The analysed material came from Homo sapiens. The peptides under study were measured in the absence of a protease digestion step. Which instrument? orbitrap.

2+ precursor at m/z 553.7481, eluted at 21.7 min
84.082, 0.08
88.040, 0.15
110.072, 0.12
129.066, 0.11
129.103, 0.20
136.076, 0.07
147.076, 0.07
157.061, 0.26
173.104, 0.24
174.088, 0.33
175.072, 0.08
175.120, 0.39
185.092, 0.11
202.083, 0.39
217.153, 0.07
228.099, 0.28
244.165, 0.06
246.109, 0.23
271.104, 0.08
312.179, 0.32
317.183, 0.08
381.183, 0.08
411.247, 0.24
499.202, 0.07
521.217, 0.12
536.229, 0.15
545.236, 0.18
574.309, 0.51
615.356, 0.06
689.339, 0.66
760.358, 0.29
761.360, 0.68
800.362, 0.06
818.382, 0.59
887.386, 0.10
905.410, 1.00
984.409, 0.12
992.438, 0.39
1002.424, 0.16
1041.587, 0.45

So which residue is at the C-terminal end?
The residue is arginine (R).

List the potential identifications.
NSSEDYVHR (prob. 0.99)

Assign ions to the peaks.
* 88.040 = immonium D
* 110.072 = immonium H
* 136.076 = immonium Y
* 147.076 = int. SS-CO
* 157.061 = int. SS-H2O
* 174.088 = a2
* 175.072 = int. SS
* 175.120 = y1
* 202.083 = b2
* 271.104 = b3-H2O
* 312.179 = y2
* 411.247 = y3
* 545.236 = precursor-NH3++
* 574.309 = y4
* 689.339 = y5
* 818.382 = y6
* 905.410 = y7
* 992.438 = y8

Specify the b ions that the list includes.
b2.